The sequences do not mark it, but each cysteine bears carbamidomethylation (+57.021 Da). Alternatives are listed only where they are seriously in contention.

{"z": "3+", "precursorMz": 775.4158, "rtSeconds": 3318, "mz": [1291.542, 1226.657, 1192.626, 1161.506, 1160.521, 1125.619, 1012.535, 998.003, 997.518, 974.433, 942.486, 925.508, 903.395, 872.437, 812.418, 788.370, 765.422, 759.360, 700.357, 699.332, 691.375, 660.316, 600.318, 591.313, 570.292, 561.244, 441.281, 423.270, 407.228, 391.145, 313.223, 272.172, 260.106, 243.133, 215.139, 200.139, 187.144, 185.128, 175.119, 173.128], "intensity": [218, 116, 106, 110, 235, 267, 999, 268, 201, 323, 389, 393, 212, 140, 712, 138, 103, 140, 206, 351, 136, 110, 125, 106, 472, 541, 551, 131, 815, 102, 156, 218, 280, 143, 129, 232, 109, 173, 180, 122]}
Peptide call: IAKQPDKTDTTLSIIEYPYK - almost certain
PTMs: none; Theoretical neutral mass: 2323.2311 Da; Explained intensity: 65%; Cleavages seen: 11 of 19
Fragment assignments: 407.228: y3; 570.292: y4; 699.332: y5; 812.418: y6; 925.508: y7; 1012.535: y8; 1125.619: y9; 1226.657: y10; 942.486: y16^2; 185.128: b2; 313.223: b3; 441.281: b4; 600.318: b11^2; 998.003: y17-NH3^2; 423.270: b4-H2O; 591.313: b11-H2O^2; 691.375: b13-H2O^2; 187.144: int. TL-CO; 200.139: int. AK; 215.139: int. TL; 243.133: int. IE
Another precursor seems to contribute: VCMWADQVPECR/2 at m/z 775.83, with 175.119: y1; 260.106: b2; 391.145: b3; 561.244: y4; 660.316: y5; 788.370: y6; 903.395: y7; 974.433: y8; 1160.521: y9

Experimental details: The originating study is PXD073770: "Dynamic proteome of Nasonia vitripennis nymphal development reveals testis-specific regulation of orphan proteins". This sample is of Nasonia vitripennis origin. Proteins were digested with trypsin. For these measurements the instrument was Q Exactive HF.